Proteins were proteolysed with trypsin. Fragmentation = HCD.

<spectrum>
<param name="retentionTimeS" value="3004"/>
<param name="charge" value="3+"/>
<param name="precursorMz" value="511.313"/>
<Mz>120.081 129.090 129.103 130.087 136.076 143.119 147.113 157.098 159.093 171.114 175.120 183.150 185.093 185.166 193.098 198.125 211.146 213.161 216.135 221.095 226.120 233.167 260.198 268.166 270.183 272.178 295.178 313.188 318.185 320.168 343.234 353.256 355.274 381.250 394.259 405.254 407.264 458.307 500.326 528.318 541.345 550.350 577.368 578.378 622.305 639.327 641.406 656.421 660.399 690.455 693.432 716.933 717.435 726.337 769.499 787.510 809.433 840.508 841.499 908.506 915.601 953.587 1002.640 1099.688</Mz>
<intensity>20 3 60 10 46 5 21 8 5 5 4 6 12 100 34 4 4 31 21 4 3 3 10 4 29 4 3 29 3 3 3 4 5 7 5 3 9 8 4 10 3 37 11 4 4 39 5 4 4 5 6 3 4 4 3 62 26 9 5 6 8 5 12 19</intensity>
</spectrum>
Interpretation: VLGYPSKPIGLFIK
Chance of being right: 99%
Mods: none
Calculated monoisotopic mass: 1530.9174 Da
Intensity explained: 81%
Cleavages seen: 12 of 13
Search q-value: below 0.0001
Stretches of unproven order: G10-L11
Identified fragments:
120.081	imm(F)
129.103	y1-18
130.087	y1-17
136.076	imm(Y)
143.119	LG-28 internal
147.113	y1
157.098	PS-28 internal
171.114	LG internal
183.150	PI-28 internal
185.093	PS internal
185.166	a2
193.098	GY-28 internal
198.125	SK-18 internal
211.146	PI internal
213.161	b2
216.135	SK internal
221.095	GY internal
260.198	y2
268.166	PIG internal
270.183	b3
295.178	PSK-18 internal
313.188	PSK internal
318.185	GLF internal
381.250	PIGL internal
394.259	y7^2
407.264	y3
458.307	y8^2
528.318	PIGLF internal
541.345	y10-18^2
550.350	y10^2
577.368	y5
641.406	PIGLFI internal
660.399	y12^2
690.455	y6
716.933	y13^2
717.435	y13^2+i
787.510	y7
915.601	y8
1002.640	y9
1099.688	y10